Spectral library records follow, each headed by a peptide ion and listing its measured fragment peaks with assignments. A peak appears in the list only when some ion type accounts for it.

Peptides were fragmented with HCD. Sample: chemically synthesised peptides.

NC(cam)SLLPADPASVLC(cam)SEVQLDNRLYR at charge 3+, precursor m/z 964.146
-----
169.097 ... 2 = int. PA
175.119 ... 8 = y1+
201.123 ... 2 = int. SL
228.133 ... 2 = int. VQ
247.086 ... 3 = a2+
256.129 ... 2 = int. PAS
258.054 ... 4 = b2-NH3+
275.081 ... 29 = b2+
284.124 ... 7 = int. PAD
338.183 ... 2 = y2+
343.142 ... 5 = int. C(cam)SL-H2O
344.102 ... 30 = b3-H2O+
355.199 ... 3 = int. PASV
361.153 ... 4 = int. C(cam)SL
362.114 ... 12 = b3+
447.202 ... 2 = a4+
451.267 ... 2 = y3+
452.212 ... 2 = int. PADPA
457.186 ... 20 = b4-H2O+
475.198 ... 5 = b4+
588.282 ... 2 = b5+
704.381 ... 3 = y5-NH3+
721.411 ... 16 = y5+
882.952 ... 2 = y14++
926.475 ... 2 = y15++
961.993 ... 2 = y16++
1001.508 ... 4 = y17-H2O++
1002.013 ... 8 = y17-NH3++
1010.519 ... 100 = y17++
1068.037 ... 3 = y18++
1103.555 ... 2 = y19++
1143.074 ... 2 = y20-H2O++
1143.566 ... 5 = y20-NH3++
1152.083 ... 48 = y20++
1208.620 ... 9 = y21++
1308.672 ... 3 = y23++
1375.693 ... 2 = y11-NH3+
-----
How sure: 99%